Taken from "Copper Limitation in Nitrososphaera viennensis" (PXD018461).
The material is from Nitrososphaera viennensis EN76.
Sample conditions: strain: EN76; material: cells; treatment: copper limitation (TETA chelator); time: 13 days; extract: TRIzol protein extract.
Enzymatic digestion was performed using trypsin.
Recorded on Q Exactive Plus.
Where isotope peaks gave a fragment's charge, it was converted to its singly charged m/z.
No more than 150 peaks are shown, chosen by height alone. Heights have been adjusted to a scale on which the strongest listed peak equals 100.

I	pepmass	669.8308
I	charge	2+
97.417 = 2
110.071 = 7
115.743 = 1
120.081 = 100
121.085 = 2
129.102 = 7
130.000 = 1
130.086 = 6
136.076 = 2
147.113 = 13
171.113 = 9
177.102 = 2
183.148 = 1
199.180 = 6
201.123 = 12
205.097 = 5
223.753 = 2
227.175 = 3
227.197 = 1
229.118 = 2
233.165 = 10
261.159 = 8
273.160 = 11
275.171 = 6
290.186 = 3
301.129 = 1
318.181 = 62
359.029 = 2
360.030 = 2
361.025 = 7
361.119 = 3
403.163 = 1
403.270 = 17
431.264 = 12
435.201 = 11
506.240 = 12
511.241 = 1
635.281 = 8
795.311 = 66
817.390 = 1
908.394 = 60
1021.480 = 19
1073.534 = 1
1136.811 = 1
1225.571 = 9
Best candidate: LGFLIC(+57.02)EAC(+57.02)GAK
Match probability: 99%
Elemental formula: C58H95N15O17S2; Precursor mass error: -0.1 ppm; Bond coverage: 10 of 11; Protein: Translation initiation factor 2 subunit beta (eIF-2B, A0A060HU69); Position in protein: 124-135; Taxon: Nitrososphaera viennensis; Order taken from the database: G10-A11
Fragment matches: 120.081 (imm(F)) | 121.085 (imm(F) isotope) | 129.102 (y1-H2O) | 130.086 (y1-NH3) | 147.113 (y1) | 171.113 (b2) | 177.102 (int GF-CO) | 199.180 (int LI-CO) | 201.123 (y2-NH3) | 205.097 (int GF) | 227.175 (int LI) | 233.165 (int FL-CO) | 261.159 (int FL) | 275.171 (y3) | 290.186 (a3) | 318.181 (b3) | 361.119 (int C(+57.02)EA) | 403.163 (int IC(+57.02)E) | 403.270 (a4) | 431.264 (b4) | 435.201 (y4) | 506.240 (y5) | 511.241 (y9^2) | 635.281 (y6) | 795.311 (y7) | 908.394 (y8) | 1021.480 (y9) | 1225.571 (y11)